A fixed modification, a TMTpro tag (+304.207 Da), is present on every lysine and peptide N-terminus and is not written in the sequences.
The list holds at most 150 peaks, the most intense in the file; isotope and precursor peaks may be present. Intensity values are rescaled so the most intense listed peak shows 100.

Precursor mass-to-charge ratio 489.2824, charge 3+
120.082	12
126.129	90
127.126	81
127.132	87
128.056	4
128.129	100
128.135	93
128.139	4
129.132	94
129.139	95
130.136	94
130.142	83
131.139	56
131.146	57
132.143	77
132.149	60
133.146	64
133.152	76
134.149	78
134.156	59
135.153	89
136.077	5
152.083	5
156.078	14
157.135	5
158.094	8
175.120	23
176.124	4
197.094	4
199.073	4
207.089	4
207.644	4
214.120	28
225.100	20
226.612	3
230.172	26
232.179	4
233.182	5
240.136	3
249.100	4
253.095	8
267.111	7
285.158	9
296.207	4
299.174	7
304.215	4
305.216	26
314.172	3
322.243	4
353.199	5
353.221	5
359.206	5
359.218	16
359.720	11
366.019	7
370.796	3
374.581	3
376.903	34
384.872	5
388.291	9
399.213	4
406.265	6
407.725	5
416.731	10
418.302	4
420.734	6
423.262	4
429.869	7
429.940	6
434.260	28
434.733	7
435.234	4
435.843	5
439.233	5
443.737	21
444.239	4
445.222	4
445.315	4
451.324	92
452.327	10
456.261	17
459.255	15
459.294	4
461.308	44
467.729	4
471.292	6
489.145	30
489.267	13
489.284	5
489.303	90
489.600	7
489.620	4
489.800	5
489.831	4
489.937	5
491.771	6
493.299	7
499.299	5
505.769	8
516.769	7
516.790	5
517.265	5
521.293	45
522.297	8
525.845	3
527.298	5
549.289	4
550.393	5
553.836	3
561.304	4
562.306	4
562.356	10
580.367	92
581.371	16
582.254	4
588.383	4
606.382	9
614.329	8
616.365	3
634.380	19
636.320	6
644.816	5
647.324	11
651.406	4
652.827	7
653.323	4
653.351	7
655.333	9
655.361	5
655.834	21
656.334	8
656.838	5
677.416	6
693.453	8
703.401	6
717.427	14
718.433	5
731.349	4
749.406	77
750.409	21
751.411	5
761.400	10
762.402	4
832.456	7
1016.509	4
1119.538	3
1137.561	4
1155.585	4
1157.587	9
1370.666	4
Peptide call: ESIDHEK
How sure: 0.99
Chemical formula: C51[13C]14H106N12[15N]4O21 | Monoisotopic mass: 1464.8070 Da | Mass error: +12.5 ppm | Matched intensity: 72% | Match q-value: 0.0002 | Protein match: Ribosomal protein S6 kinase alpha-3 (Rps6ka3, P18654) | Protein's organism: Mus musculus
What each peak is:
126.129	reporter ion
127.126	reporter ion
127.132	reporter ion
128.129	reporter ion
128.135	reporter ion
128.139	reporter ion
129.132	reporter ion
129.139	reporter ion
130.136	reporter ion
130.142	reporter ion
131.139	reporter ion
131.146	reporter ion
132.143	reporter ion
132.149	reporter ion
133.146	reporter ion
133.152	reporter ion
134.149	reporter ion
134.156	reporter ion
135.153	reporter ion
225.100	DH-CO internal
249.100	HE-H2O internal
253.095	DH internal
267.111	HE internal
305.216	cleaved tag
359.218	y_3++
359.720	y_3++ 13C
406.265	a_1
407.725	y_4-H2O++
416.731	y_4++
434.260	b_1
434.733	b_5-H2O++
435.234	b_5-H2O++ 13C
443.737	b_5++
444.239	b_5++ 13C
451.324	y_1
452.327	y_1 13C
489.284	precursor+++
489.620	precursor+++ 13C
493.299	a_2
516.790	y_6++
521.293	b_2
522.297	b_2 13C
562.356	y_2-H2O
580.367	y_2
581.371	y_2 13C
606.382	a_3
616.365	b_3-H2O
634.380	b_3
717.427	y_3
718.433	y_3 13C
749.406	b_4
750.409	b_4 13C
751.411	b_4 13C2
832.456	y_4

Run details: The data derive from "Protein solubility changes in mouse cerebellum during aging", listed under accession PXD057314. Sampled organism(s): Mus musculus. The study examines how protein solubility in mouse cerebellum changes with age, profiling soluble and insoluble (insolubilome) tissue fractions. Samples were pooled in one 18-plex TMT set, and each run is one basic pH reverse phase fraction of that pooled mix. Conditions of this sample: run type: fraction series; material: cerebellum; fraction: 42. Protein digestion was performed with trypsin. The spectra come from Orbitrap Exploris 480, and fragmentation was by HCD.